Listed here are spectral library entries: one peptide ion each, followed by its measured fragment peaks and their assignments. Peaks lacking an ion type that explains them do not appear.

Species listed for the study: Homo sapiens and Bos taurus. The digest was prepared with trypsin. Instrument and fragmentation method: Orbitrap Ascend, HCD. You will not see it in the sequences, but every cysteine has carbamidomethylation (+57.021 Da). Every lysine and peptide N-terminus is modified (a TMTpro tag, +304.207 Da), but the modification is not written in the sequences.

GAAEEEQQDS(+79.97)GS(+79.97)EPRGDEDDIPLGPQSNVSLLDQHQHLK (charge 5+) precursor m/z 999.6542
m/z: 183.15 Int.: 4236 = internal IP-CO
m/z: 211.14 Int.: 1252 = internal IP
m/z: 226.12 Int.: 2776 = internal PQ
m/z: 251.15 Int.: 797 = internal HL
m/z: 268.16 Int.: 2571 = internal PLG
m/z: 283.14 Int.: 896 = internal GPQ
m/z: 305.21 Int.: 1116 = cleaved tag
m/z: 433.27 Int.: 1905 = b2
m/z: 451.32 Int.: 6496 = y1
m/z: 493.27 Int.: 979 = internal PLGPQ
m/z: 504.30 Int.: 1679 = b3
m/z: 539.31 Int.: 1026 = y6-NH3++
m/z: 547.82 Int.: 986 = y6++
m/z: 564.40 Int.: 2719 = y2
m/z: 605.33 Int.: 2606 = y7++
m/z: 633.35 Int.: 3286 = b4
m/z: 661.87 Int.: 1609 = y8++
m/z: 683.37 Int.: 3987 = y15+++
m/z: 683.71 Int.: 5887 = y15+++ 13C
m/z: 701.46 Int.: 2412 = y3
m/z: 702.38 Int.: 2740 = y16+++
m/z: 718.42 Int.: 1911 = y9++
m/z: 761.93 Int.: 5919 = y10++
m/z: 772.42 Int.: 10000 = y18+++
m/z: 811.46 Int.: 2096 = y11++
m/z: 868.48 Int.: 2180 = y12++
m/z: 868.98 Int.: 3277 = y12++ 13C
m/z: 891.43 Int.: 3390 = b6
m/z: 912.00 Int.: 6515 = y13++
m/z: 967.52 Int.: 995 = y14-NH3++
m/z: 1019.49 Int.: 1856 = b7
m/z: 1024.56 Int.: 5729 = y15++
m/z: 1044.55 Int.: 1304 = y16-NH3++
m/z: 1053.06 Int.: 3144 = y16++
m/z: 1053.57 Int.: 6572 = y16++ 13C
m/z: 1055.43 Int.: 1103 = b17-H3PO4++
m/z: 1109.61 Int.: 1109 = y17++
m/z: 1110.11 Int.: 2470 = y17++ 13C
m/z: 1158.13 Int.: 4287 = y18++
m/z: 1177.46 Int.: 1739 = b19-H3PO4++
m/z: 1209.66 Int.: 1091 = y7
m/z: 1226.46 Int.: 1601 = b19++
m/z: 1234.98 Int.: 7835 = b20-H3PO4++
m/z: 1262.57 Int.: 1809 = b9
m/z: 1283.96 Int.: 3355 = b20++
m/z: 1291.52 Int.: 7203 = b21-H3PO4++
m/z: 1322.74 Int.: 1105 = y8
m/z: 1340.51 Int.: 3602 = b21++
m/z: 1396.59 Int.: 1993 = b23-H3PO4++
ID confidence: 99%

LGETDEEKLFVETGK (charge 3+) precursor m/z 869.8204
m/z: 418.30 Int.: 7154 = b1
m/z: 451.32 Int.: 7688 = y1
m/z: 508.34 Int.: 6420 = y2
m/z: 609.38 Int.: 7136 = y3
m/z: 812.45 Int.: 7928 = b9++
m/z: 863.81 Int.: 8415 = parent-H2O+++
m/z: 864.16 Int.: 7377 = parent-NH3+++
m/z: 885.99 Int.: 9624 = b10++
m/z: 894.53 Int.: 4815 = y10++
m/z: 935.52 Int.: 7488 = b11++
m/z: 984.55 Int.: 10000 = y6
m/z: 1002.56 Int.: 3829 = y12++
m/z: 1078.53 Int.: 6080 = b7
ID confidence: 99%